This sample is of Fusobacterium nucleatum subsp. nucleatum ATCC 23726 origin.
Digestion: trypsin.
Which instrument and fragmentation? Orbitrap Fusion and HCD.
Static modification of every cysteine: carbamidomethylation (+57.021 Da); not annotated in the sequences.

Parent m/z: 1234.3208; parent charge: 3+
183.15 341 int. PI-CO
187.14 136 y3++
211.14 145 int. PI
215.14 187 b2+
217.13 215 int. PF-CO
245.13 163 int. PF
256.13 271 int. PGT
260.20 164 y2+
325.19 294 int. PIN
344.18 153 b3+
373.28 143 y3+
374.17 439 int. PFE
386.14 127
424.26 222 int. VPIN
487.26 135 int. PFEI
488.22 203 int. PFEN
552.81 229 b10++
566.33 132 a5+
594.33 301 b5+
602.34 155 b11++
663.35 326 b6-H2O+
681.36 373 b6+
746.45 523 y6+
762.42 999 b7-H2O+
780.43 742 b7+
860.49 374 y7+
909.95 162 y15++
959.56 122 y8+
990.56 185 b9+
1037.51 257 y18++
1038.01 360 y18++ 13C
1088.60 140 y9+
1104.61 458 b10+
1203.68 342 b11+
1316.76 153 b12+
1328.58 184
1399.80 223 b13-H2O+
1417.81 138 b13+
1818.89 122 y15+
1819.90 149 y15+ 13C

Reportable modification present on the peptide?
The answer is no.

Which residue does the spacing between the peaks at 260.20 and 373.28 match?
The spacing comes out at 113.08. That corresponds to leucine or isoleucine (L/I), residue mass 113.08.

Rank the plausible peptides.
TLEIHSVPINVLTPIPGTPFENNEEVNPFEILK (very strong, 99%)

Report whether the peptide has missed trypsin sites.
No site was missed.